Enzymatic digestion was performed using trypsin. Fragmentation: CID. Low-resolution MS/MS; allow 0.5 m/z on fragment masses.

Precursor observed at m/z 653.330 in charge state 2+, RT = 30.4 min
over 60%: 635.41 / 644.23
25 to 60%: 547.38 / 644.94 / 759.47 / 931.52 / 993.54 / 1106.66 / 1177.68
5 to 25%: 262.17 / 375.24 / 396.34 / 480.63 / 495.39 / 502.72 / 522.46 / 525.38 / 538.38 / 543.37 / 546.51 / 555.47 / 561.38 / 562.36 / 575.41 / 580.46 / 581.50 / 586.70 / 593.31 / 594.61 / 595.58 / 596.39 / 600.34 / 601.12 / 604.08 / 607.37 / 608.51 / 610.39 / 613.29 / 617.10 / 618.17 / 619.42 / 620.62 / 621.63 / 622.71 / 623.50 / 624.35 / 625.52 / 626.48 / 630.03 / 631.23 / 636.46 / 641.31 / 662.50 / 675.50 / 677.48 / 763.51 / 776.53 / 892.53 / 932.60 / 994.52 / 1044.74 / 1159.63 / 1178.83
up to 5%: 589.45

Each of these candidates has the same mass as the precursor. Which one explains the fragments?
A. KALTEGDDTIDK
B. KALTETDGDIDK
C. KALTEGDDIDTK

Answer B: KALTETDGDIDK.

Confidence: very high, 99%
Annotation:
y2: 262.17
y3: 375.24
b4-H2O: 396.34
b5-H2O: 525.38
b5: 543.37
y5: 547.38
y11++: 589.45
b6-H2O: 626.48
precursor-H2O++: 644.23
y6: 662.50
b7: 759.47
y7: 763.51
y8: 892.53
b9: 931.52
b9 isotope: 932.60
y9: 993.54
y9 isotope: 994.52
b10: 1044.74
y10: 1106.66
b11: 1159.63
y11: 1177.68
y11 isotope: 1178.83